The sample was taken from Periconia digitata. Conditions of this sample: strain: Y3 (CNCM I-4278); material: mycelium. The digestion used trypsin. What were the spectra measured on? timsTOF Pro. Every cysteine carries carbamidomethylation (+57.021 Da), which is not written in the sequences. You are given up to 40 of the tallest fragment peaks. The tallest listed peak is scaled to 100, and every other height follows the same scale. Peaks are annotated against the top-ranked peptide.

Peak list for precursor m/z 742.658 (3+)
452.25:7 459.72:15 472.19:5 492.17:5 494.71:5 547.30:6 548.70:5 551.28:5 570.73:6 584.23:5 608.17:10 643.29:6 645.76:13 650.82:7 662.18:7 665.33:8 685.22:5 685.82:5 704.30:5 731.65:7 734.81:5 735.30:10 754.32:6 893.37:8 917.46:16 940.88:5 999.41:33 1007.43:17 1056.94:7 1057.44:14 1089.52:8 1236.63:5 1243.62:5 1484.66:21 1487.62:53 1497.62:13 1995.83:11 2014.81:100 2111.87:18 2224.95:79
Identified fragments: y6-17 (704.30); y8 (917.46); y21^2 (1007.43); y22^2 (1056.94); y22^2 isotope (1057.44); b17-18 (1487.62); y15 (1497.62); y21-18 (1995.83)
Proposed peptide: IVDGGSLSGDAAAAAPVDKEDSK and an iron(III) ion in place of three protons (+52.911 Da), position not fixed by the fragments
ID confidence: about even, 40%
Measured neutral mass: 2224.952 Da